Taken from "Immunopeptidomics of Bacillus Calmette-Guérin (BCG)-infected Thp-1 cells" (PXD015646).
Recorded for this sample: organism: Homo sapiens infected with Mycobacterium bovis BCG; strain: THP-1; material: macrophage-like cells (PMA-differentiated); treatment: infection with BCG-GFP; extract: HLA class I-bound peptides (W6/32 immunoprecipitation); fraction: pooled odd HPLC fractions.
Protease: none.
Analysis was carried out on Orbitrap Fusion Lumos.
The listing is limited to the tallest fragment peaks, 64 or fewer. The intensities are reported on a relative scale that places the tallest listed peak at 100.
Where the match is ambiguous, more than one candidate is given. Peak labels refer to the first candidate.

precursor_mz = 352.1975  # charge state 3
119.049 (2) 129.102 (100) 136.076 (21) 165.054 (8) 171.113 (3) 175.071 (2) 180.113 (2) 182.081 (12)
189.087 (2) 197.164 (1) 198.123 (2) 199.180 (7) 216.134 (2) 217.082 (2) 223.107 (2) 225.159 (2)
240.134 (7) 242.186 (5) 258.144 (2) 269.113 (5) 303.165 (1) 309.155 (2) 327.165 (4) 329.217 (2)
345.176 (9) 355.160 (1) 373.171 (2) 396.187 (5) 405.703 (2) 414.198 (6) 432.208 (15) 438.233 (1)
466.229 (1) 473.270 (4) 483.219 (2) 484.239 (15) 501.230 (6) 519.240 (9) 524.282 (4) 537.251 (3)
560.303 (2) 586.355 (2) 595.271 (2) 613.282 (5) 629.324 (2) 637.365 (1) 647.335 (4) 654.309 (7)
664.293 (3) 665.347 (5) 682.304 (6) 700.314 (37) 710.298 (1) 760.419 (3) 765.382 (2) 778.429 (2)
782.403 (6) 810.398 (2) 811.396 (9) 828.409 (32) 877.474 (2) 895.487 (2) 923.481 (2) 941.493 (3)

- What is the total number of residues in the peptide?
  Length: 9 residues.

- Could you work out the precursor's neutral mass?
  Neutral mass: 1053.571 Da; formula: (m/z − 1.00728) × 3.

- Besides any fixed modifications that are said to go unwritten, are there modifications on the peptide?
  No, none to report.

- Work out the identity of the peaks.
  y1 +Y at 182.081, y2 +S at 269.113, y4 +KS at 484.239, y5 +E at 613.282, y6 +S at 700.314, y7 +K at 828.409, y8 +L at 941.493, y4-H2O at 466.229, y5-H2O at 595.271, y6-H2O at 682.304, y7-H2O at 810.398, y7-H2O++ at 405.703, y8-H2O at 923.481, a2 at 199.180, internal KSS at 303.165, internal KSE-H2O at 327.165, internal LKS at 329.217, internal KSE at 345.176, internal SEKS at 432.208, internal KSEK at 473.270, imm Y at 136.076

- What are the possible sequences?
  * LLKSEKSSY | 0.99

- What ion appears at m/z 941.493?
  The peak at m/z 941.493 is y8: the last 8 residues (LKSEKSSY), charge 1+.